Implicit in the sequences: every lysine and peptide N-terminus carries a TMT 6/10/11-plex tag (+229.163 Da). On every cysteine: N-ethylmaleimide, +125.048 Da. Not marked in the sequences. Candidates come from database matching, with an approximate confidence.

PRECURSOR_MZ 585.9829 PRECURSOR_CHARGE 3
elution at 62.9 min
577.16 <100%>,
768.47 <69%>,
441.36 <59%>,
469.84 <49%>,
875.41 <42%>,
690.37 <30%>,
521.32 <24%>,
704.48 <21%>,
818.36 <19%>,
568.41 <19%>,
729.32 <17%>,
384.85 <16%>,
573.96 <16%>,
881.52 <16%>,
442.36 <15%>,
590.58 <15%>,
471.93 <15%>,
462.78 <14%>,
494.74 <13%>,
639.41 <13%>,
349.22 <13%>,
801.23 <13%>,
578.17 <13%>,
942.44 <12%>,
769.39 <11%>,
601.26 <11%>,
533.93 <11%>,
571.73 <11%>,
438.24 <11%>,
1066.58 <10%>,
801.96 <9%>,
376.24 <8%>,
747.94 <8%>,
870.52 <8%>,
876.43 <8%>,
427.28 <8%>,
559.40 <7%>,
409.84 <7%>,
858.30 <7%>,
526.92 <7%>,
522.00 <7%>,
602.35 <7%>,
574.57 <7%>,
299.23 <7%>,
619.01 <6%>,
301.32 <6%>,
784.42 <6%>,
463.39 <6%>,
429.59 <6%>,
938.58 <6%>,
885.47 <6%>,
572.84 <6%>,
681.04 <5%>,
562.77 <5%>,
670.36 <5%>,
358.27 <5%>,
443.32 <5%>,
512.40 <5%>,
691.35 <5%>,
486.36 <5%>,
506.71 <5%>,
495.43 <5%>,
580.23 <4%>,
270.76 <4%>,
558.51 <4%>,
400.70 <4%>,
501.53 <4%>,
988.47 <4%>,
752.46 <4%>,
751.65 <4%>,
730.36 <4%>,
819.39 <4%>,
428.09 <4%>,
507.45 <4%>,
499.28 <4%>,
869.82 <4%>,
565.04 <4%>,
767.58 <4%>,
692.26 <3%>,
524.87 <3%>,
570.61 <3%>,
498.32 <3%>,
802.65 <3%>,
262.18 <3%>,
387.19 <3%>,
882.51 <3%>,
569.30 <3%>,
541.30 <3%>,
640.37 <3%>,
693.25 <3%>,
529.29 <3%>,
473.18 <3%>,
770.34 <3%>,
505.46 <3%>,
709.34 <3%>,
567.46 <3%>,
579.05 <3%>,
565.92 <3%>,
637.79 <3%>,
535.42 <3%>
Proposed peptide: QPIAEIGQICSSR
Conf.: near certain, 99%
Formula: C72[13C]4H127N20[15N]O24S | Monoisotopic mass: 1754.9188 Da | Bond coverage: 10 of 12 | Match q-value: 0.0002 | Protein: Cysteine desulfurase (Nfs1, Q9Z1J3) | Species: Mus musculus | Measured neutral mass: 1754.927 Da | Order taken from the database: P2-I3, S12-R13
Assignments: 262.18 y2 | 349.22 y3 | 358.27 b1 | 384.85 b5^2+ | 427.28 a2 | 438.24 y7^2+ or b2-NH3 | 441.36 b6^2+ | 469.84 b7^2+ | 494.74 y8^2+ | 533.93 b8^2+ | 568.41 b3 | 569.30 b3 isotope | 577.16 y4 | 578.17 y4 isotope | 590.58 b9^2+ | 639.41 b4 | 640.37 b4 isotope | 690.37 y5 | 691.35 y5 isotope | 704.48 b10^2+ | 768.47 b5 | 769.39 b5 isotope | 818.36 y6 | 819.39 y6 isotope | 875.41 y7 | 876.43 y7 isotope | 881.52 b6 | 882.51 b6 isotope | 938.58 b7 | 988.47 y8 | 1066.58 b8

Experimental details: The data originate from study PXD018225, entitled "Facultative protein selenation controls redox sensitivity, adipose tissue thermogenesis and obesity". The sample is from Mus musculus. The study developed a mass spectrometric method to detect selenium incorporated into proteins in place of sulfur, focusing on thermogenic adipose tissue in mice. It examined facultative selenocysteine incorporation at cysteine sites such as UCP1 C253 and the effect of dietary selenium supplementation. For digestion, trypsin was used. Instrument: LTQ Orbitrap Velos; fragmentation: CID. The fragment scans are low resolution (about ±0.5 m/z).